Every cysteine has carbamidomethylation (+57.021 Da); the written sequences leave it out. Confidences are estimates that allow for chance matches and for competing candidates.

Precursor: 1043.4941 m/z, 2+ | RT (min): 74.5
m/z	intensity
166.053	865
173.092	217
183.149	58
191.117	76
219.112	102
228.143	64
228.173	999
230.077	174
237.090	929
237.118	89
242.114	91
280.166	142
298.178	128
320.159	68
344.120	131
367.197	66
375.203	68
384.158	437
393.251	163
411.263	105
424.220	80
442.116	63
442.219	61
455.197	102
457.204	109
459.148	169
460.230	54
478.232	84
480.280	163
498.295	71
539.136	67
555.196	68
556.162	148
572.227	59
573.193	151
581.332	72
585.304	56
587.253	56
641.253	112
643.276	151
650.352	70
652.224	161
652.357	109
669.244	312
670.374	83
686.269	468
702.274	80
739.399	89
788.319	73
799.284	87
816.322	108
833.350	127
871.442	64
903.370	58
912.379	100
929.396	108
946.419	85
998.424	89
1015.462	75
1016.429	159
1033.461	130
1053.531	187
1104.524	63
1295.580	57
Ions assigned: y(1)+ (166.053), y(2)+ (237.090), y(3)+ (384.158), y(4)+ (455.197), y(6)+ (643.276), y(10)+ (1053.531), b(2)+ (230.077), b(3)+ (344.120), b(4)+ (459.148), b(5)+ (573.193), b(6)+ (686.269), b(7)+ (833.350), b(8)+ (946.419), b(9)+ (1033.461), y(2)-CH4SO+ (173.092), y(3)-CH4SO+ (320.159), b(4)-NH3+ (442.116), b(5)-NH3+ (556.162), b(6)-NH3+ (669.244), b(7)-NH3+ (816.322), b(8)-NH3+ (929.396), b(9)-H2O+ (1015.462), b(9)-NH3+ (1016.429), AF-CO internal (191.117), AF internal (219.112), LSP-H2O internal (280.166), LSP internal (298.178), NIF internal (375.203), LSPL internal (411.263), NDNI internal (457.204), PLSIS internal (498.295)
Top hit: NDNDNIFLSPLSISTAFAM(+15.99)
Confidence: 0.99
PTMs: oxidation on M19
Chemical formula: C91H140N22O32S
Calculated monoisotopic mass: 2084.9725 Da
Mass error: +0.6 ppm
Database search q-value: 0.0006
Measured neutral mass: 2084.974 Da
Cleavage: one end was not made by the enzyme

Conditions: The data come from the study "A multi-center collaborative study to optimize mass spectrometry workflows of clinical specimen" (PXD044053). Taxonomy: Homo sapiens. Protease: trypsin. Note that fragmentation was by HCD.